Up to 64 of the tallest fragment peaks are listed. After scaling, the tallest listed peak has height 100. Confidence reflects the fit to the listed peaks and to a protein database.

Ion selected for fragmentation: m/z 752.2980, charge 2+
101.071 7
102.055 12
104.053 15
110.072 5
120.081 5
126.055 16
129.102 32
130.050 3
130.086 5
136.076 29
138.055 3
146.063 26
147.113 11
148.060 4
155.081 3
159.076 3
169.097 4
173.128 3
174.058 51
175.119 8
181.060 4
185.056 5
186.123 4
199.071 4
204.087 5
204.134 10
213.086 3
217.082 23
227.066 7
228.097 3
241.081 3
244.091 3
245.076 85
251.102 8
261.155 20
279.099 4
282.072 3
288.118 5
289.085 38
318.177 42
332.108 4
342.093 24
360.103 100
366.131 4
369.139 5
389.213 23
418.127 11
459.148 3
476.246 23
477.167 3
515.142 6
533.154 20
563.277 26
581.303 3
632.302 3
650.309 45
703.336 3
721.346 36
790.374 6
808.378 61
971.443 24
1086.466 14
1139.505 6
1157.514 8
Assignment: [Acetyl]-MDEDYSASSSAGGGK (near certain)
Modifications: acetylation on the N-terminus
Elemental formula: C59H90N16O28S
Theoretical neutral mass: 1502.5831 Da
Precursor error: -1.1 ppm
Share of listed intensity explained: 87%
Backbone bonds with an ion: 14 of 14
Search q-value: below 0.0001
Peak identities: 102.055 = E immonium; 104.053 = M immonium; 129.102 = y1-H2O; 130.086 = y1-NH3; 136.076 = Y immonium; 146.063 = a1; 147.113 = y1; 159.076 = internal-SA; 174.058 = b1; 186.123 = y2-H2O; 204.134 = y2; 217.082 = internal-DE-CO; 227.066 = internal-DE-H2O; 245.076 = internal-DE; 251.102 = internal-YS; 261.155 = y3; 279.099 = internal-DY; 289.085 = b2; 318.177 = y4; 342.093 = internal-DED-H2O; 360.103 = internal-DED; 366.131 = internal-DYS; 389.213 = y5; 418.127 = b3; 476.246 = y6; 515.142 = b4-H2O; 533.154 = b4; 563.277 = y7; 632.302 = y8-H2O; 650.309 = y8; 703.336 = y9-H2O; 721.346 = y9; 790.374 = y10-H2O; 808.378 = y10; 971.443 = y11; 1086.466 = y12

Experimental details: The sample originates from Drosophila melanogaster. The digestion used trypsin. Mass spectrometer Q Exactive, fragmentation HCD.